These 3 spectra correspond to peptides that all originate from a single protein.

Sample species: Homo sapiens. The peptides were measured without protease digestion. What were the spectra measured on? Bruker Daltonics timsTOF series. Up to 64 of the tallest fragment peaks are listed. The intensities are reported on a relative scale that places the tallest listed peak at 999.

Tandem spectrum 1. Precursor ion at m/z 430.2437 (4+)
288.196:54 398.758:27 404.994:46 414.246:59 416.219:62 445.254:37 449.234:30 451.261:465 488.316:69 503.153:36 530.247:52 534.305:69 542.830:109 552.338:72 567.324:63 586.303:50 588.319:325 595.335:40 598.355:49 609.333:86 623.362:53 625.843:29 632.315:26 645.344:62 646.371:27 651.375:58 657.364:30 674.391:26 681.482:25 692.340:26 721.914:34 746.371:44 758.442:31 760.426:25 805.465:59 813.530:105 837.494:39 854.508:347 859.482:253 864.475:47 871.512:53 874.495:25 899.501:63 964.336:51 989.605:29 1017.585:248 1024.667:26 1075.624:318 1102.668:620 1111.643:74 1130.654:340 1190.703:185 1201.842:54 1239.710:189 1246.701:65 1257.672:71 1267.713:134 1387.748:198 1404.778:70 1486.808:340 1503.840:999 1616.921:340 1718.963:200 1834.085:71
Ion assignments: y2 at 288.196 | y3 at 451.261 | y4 at 588.319 | y6 at 864.475 | y10 at 1404.778 | y11 at 1503.840 | y12 at 1616.921 | b7 at 854.508 | b8 at 1017.585 | b9 at 1130.654 | b10 at 1267.713 | y10-NH3 at 1387.748 | y11-NH3 at 1486.808 | b7-NH3 at 837.494 | b10-NH3 2+ at 625.843 | a9 at 1102.668 | a10 at 1239.710 | precursor 2+ at 859.482
Sequences that fit: {"TIVIRRDYLHYIR": "90%"}

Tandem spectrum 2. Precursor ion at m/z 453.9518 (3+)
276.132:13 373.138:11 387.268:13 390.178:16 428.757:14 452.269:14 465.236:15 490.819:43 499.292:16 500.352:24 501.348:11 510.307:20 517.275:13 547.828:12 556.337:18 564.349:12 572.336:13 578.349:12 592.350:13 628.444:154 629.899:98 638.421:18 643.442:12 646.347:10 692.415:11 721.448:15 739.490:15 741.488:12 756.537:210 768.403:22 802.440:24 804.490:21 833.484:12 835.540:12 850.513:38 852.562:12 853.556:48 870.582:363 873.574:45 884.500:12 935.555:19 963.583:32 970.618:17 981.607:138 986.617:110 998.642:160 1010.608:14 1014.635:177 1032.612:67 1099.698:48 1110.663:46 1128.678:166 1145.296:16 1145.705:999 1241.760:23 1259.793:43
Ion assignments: y4 at 500.352 | y5 at 628.444 | y6 at 756.537 | y7 at 870.582 | y8 at 998.642 | y9 at 1145.705 | y10 2+ at 629.899 | y7-NH3 at 853.556 | y8-NH3 at 981.607 | y9-NH3 at 1128.678 | y10-NH3 at 1241.760 | internal-FQ at 276.132 | internal-FQN at 390.178 | internal-QNKK at 499.292 | y4 13C at 501.348
Sequences that fit: {"TIFQNKKRVLL": "99%"}

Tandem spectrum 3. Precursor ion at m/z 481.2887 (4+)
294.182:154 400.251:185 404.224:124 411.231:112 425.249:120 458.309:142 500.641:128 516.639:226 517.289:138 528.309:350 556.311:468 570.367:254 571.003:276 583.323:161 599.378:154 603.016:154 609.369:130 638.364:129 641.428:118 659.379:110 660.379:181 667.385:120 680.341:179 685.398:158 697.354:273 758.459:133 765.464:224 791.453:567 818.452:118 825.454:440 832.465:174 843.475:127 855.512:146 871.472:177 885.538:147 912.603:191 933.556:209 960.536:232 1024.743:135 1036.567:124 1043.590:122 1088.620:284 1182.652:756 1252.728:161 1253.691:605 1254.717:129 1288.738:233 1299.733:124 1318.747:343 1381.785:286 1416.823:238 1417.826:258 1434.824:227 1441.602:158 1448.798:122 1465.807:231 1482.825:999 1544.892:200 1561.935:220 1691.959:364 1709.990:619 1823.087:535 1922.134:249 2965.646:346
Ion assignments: y2 at 294.182 | y5 at 697.354 | y6 at 825.454 | y9 2+ at 556.311 | y10 at 1182.652 | y11 at 1253.691 | y12 at 1381.785 | y13 at 1482.825 | y14 2+ at 791.453 | y15 at 1709.990 | y16 at 1823.087 | y3-H2O at 404.224 | y5-NH3 at 680.341 | y10-NH3 2+ at 583.323 | y13-NH3 at 1465.807 | precursor at 1922.134 | internal-VTKA at 400.251
Sequences that fit: {"VLKVTKAAGTKKQFQKF": "99%"}

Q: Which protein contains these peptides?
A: Small ribosomal subunit protein uS17 (RPS11, P62280).

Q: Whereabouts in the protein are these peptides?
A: TIFQNKKRVLL (15-25), TIVIRRDYLHYIR (85-97), VLKVTKAAGTKKQFQKF (142-158).

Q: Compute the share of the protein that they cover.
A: 41 of 158 residues; coverage 26%.